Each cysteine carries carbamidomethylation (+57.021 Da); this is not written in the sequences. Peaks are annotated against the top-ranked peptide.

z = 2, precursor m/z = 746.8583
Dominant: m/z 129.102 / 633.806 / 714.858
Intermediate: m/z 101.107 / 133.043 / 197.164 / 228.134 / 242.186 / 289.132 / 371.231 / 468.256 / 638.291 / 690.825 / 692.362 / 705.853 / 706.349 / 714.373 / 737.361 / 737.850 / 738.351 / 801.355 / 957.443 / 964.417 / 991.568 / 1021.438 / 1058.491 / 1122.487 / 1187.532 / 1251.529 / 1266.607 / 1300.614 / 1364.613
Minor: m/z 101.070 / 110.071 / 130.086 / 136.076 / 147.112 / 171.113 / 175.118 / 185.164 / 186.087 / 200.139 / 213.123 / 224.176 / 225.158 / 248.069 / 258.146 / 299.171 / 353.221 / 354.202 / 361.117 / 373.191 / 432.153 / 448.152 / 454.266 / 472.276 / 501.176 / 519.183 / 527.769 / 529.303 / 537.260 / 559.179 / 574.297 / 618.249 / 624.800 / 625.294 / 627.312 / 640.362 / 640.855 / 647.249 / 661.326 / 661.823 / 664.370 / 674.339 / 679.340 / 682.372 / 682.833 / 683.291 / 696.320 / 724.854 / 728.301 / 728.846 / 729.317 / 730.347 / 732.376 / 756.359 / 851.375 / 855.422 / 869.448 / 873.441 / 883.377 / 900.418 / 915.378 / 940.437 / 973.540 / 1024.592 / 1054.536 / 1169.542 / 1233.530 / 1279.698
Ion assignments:
y1 +R 175.118
y5 638.291
y6 +Y 801.355
y7 +Y 964.417
y8 +G 1021.438
y9 +T 1122.487
y10 +E 1251.529
y11 +L 1364.613
b2 +KL 242.186
b3 +E 371.231
b4 +T 472.276
b5 +G 529.303
b6 +Y 692.362
b7 +Y 855.422
y5-CH4SO 574.297
y6-CH4SO 737.361
y7-CH4SO 900.418
y8-CH4SO 957.443
y9-CH4SO 1058.491
y10-CH4SO 1187.532
y11-CH4SO 1300.614
b2-H2O 224.176
b2-NH3 225.158
b3-H2O 353.221
b3-NH3 354.202
b4-H2O 454.266
a1 101.107
a6 664.370
prec-CH4SO^2+ 714.858
prec-H2O^2+ 737.850
prec-NH3^2+ 738.351
imm(Y) 136.076
Shortlist:
1. KLETGYYTTNM[Oxidation]R, probability 99%
Elemental formula: C64H101N17O22S
Monoisotopic mass: 1491.7028 Da
Mass error: -0.5 ppm
Explained intensity: 53%
Observed mass: 1491.702 Da
Order not shown by the fragments: T8-M11
Probable second peptide in the scan: INPDNALEHTNQK (2+, m/z 747.37): y1 147.112, b2 228.134, b6 625.294, y6 756.359, y7 869.448, y11 1266.607

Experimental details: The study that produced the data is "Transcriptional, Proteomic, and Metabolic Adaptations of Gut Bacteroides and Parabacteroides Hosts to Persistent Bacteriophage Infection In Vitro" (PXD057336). Digestion was done with trypsin. Fragmentation by HCD; spectra measured on Orbitrap Exploris 480.